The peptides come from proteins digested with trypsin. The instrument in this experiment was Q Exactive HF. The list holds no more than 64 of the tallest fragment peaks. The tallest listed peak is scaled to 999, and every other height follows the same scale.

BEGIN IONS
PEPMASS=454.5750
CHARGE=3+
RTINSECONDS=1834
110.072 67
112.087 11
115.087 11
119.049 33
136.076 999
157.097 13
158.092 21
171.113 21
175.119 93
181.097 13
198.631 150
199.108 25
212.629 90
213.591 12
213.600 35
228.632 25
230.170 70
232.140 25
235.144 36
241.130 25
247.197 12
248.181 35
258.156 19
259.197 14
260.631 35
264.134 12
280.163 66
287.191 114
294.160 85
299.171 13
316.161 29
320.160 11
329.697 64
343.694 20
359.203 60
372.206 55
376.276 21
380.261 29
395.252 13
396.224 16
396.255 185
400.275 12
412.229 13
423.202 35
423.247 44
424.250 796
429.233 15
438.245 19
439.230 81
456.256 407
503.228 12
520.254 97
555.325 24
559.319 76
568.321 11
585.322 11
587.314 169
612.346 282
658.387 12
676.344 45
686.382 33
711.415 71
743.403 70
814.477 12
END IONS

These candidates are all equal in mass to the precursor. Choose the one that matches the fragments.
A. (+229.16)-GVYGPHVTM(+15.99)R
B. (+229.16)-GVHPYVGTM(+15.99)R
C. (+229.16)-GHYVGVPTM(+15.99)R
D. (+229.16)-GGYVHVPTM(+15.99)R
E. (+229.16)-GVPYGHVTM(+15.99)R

Choice C ((+229.16)-GHYVGVPTM(+15.99)R).

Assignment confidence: near certain, 99%
Ion assignments:
mz,ion
175.119,y1
423.202,y3
520.254,y4
260.631,y4^2+
676.344,y6
287.191,b1
424.250,b2
212.629,b2^2+
587.314,b3
294.160,b3^2+
686.382,b4
343.694,b4^2+
743.403,b5
372.206,b5^2+
158.092,y1-NH3
258.156,y2-CH4SO
359.203,y3-CH4SO
456.256,y4-CH4SO
503.228,y4-NH3
228.632,y4-CH4SO^2+
555.325,y5-CH4SO
612.346,y6-CH4SO
711.415,y7-CH4SO
259.197,a1
396.255,a2
559.319,a3
658.387,a4
157.097,internal VG
171.113,internal PT-CO
181.097,internal PT-H2O
199.108,internal PT
320.160,internal YVG
110.072,immonium H
112.087,immonium R-NH3
136.076,immonium Y
230.170,cleaved tag